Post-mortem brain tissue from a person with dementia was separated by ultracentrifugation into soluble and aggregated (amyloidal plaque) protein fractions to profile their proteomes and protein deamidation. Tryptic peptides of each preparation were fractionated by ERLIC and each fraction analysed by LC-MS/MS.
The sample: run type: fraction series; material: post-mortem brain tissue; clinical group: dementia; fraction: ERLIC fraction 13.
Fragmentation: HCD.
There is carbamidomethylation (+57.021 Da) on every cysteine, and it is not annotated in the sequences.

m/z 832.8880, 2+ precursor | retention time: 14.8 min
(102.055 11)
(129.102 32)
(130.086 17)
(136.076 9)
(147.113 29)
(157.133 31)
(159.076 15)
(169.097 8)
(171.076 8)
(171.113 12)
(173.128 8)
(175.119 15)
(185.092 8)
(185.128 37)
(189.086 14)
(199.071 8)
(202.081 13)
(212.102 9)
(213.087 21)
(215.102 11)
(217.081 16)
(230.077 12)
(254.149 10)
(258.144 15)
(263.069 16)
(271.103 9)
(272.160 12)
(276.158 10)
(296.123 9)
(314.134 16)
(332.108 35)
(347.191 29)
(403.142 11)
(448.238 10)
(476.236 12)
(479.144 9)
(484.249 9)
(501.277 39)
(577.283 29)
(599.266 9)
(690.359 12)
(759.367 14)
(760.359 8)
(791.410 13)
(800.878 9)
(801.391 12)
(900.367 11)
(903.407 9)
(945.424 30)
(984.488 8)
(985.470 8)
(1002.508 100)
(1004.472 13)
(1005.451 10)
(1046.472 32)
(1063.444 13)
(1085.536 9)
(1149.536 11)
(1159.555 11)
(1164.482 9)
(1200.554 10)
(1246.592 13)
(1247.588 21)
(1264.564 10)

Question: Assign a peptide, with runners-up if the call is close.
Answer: IASEDM(+15.99)PNTLTEAEK [99%]

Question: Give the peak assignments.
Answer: 147.113: y1 +K, 276.158: y2 +E, 347.191: y3 +A, 476.236: y4 +E, 577.283: y5 +T, 690.359: y6 +L, 791.410: y7 +T, 1002.508: y9 +PN, 1149.536: y10 +M(+15.99), 1264.564: y11 +D, 185.128: b2 +IA, 272.160: b3 +S, 129.102: y1-H2O, 130.086: y1-NH3, 258.144: y2-H2O, 984.488: y9-H2O, 985.470: y9-NH3, 254.149: b3-H2O, 599.266: b6-CH4SO, 157.133: a2, 332.108: SED internal, 403.142: ASED internal, 479.144: SEDM(+15.99) internal, 102.055: Imm-E

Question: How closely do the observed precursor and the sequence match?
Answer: Calculated m/z 832.8878 implies an error of +0.2 ppm.

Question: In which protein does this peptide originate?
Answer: Spectrin beta chain, non-erythrocytic 1 (SPTBN1, Q01082), residues 1085 to 1099.